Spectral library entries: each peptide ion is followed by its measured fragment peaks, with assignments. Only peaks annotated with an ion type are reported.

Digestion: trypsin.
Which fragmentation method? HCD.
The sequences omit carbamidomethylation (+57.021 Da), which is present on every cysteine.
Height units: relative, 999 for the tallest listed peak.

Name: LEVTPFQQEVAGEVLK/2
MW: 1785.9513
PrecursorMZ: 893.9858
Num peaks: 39
147.113 96 y1
173.128 62 VT-CO internal
201.123 250 VT internal
215.139 350 a2
217.133 149 PF-CO internal
229.118 35 EV internal
243.134 960 b2
245.128 104 PF internal
258.108 56 QE internal
260.197 116 y2
276.134 40 FQ internal
312.155 89 EVT-H2O internal
330.168 60 EVT internal
342.202 227 b3
357.176 59 QEV internal
359.265 93 y3
373.186 173 PFQ internal
425.238 66 b4-H2O
443.250 181 b4
501.244 114 PFQQ internal
541.798 42 y10-H2O 2+
545.331 139 y5
616.368 243 y6
630.284 131 PFQQE internal
664.350 53 y12-NH3 2+
672.860 462 y12 2+
715.438 164 y7
723.385 154 y13 2+
729.357 112 PFQQEV internal
844.480 186 y8
955.512 72 y9-NH3
972.535 240 y9
1083.567 103 y10-NH3
1100.597 249 y10
1247.662 148 y11
1344.716 999 y12
1445.761 152 y13
1544.829 44 y14
1545.837 48 y14 iso1
Posterior probability: 99%

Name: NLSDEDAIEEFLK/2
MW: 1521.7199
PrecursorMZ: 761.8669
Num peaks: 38
147.113 76 y1
183.113 204 LS-H2O internal
200.139 999 a2
201.123 43 LS internal
203.066 34 SD internal
211.108 92 b2-NH3
215.139 32 IE-CO internal
228.134 294 b2
243.134 29 IE internal
245.077 31 DE internal
259.093 29 EE internal
260.196 81 y2
277.118 16 EF internal
298.140 40 b3-NH3
315.166 49 b3
316.115 23 EDA internal
360.105 36 DED internal
372.179 16 IEE internal
406.162 43 EEF internal
407.266 124 y3
429.198 14 EDAI internal
430.195 16 b4
431.143 53 DEDA internal
447.135 35 SDED internal
518.299 25 y4-H2O
519.245 26 IEEF internal
536.309 129 y4
647.345 43 y5-H2O
665.350 221 y5
778.435 114 y6
849.472 169 y7
946.493 14 y8-H2O
964.498 167 y8
1075.531 35 y9-H2O
1093.540 114 y9
1208.571 172 y10
1277.596 45 y11-H2O
1295.601 535 y11
Posterior probability: 99%

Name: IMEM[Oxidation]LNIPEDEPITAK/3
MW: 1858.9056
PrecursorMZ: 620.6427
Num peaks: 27
147.113 270 y1
199.108 227 PE-CO internal
200.138 74 y2-H2O
201.124 355 y2-NH3
215.139 118 IT internal
217.136 245 a2
227.103 265 PE internal
228.134 235 LN internal
259.073 71 EM[Oxidation]-H2O internal
277.086 115 EM[Oxidation] internal
319.198 299 y3
342.132 320 PED internal
374.174 85 b3
408.126 118 MEM[Oxidation] internal
471.174 301 PEDE internal
500.254 672 y9 2+
521.209 331 b4
529.335 773 y5
634.294 204 b5
658.377 114 y6
684.343 91 b6-CH4SO
748.329 398 b6
773.401 444 y7
861.423 88 b7
884.436 199 y8-H2O
902.451 327 y8
999.500 999 y9
Posterior probability: 95%

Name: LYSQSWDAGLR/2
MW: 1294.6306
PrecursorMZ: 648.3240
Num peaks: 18
159.091 45 Imm-W
175.119 133 y1
216.098 137 SQ internal
249.160 638 a2
251.102 30 YS internal
277.155 174 b2
345.226 68 y3
416.261 366 y4
514.256 29 y5-NH3
531.286 171 y5
717.369 236 y6
804.398 573 y7
915.428 118 y8-NH3
932.461 177 y8
1001.485 57 y9-H2O
1002.470 68 y9-NH3
1019.488 999 y9
1182.563 116 y10
Posterior probability: 99%

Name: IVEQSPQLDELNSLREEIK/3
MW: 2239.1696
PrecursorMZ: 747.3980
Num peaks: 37
147.113 102 y1
185.092 94 SP internal
185.165 999 a2
201.124 89 SL internal
213.160 545 b2
226.119 263 PQ internal
229.118 83 VE internal
240.098 232 EQ-H2O internal
258.109 137 EQ internal
260.197 188 y2
339.203 72 PQL internal
342.204 97 b3
454.229 141 PQLD internal
583.272 74 PQLDE internal
673.351 92 y11 2+
674.385 113 y5
729.894 114 y12 2+
730.396 120 y12 2+ iso1
785.413 112 y13-NH3 2+
833.940 121 y14-NH3 2+
842.449 935 y14 2+
874.498 79 y7
876.958 76 y15-H2O 2+
885.966 506 y15 2+
940.987 79 y16-H2O 2+
941.482 232 y16-NH3 2+
949.993 97 y16 2+
971.523 100 y8-NH3
988.537 170 y8
1005.512 223 y17-H2O 2+
1014.515 317 y17 2+
1064.046 90 y18 2+
1101.618 153 y9
1230.664 253 y10
1345.699 248 y11
1458.773 191 y12
1683.899 132 y14
Posterior probability: 99%